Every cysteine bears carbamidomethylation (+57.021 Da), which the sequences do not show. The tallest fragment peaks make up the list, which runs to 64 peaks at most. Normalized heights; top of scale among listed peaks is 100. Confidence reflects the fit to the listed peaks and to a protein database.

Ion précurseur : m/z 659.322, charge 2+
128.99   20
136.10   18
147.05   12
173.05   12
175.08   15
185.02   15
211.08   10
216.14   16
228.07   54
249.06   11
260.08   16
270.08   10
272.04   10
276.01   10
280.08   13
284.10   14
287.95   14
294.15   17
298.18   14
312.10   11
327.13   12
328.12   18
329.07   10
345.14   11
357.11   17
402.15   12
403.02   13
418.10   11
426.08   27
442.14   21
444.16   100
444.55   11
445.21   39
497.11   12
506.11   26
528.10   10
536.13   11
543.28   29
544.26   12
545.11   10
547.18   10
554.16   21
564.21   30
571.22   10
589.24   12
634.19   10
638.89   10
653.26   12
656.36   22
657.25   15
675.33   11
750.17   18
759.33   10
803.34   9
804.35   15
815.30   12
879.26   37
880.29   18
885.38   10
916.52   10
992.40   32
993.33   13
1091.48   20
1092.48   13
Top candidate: DGDDCVIVPSLK
Probability: 0.99
Modifications: only the fixed ones | Formula: C55H92N14O21S | Calculated mass: 1316.6282 Da | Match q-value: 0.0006 | Organism: Trichodesmium erythraeum | Order not shown by the fragments: D1-G2, C5-V6, P9-L11
Matched peaks: 128.99 [y1-H2O], 147.05 [y1], 173.05 [b2], 260.08 [y2 or a3], 270.08 [b3-H2O], 287.95 [b3], 403.02 [b4], 444.16 [y4], 543.28 [y5], 544.26 [y5 M+1], 656.36 [y6]

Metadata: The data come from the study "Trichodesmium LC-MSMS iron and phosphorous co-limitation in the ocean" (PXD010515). Sample source (organism): Trichodesmium erythraeum IMS101. Experimental condition: strain: IMS101. For digestion, trypsin was used. Run on Orbitrap Fusion. Fragment masses are of low resolution, good to about 0.5 m/z.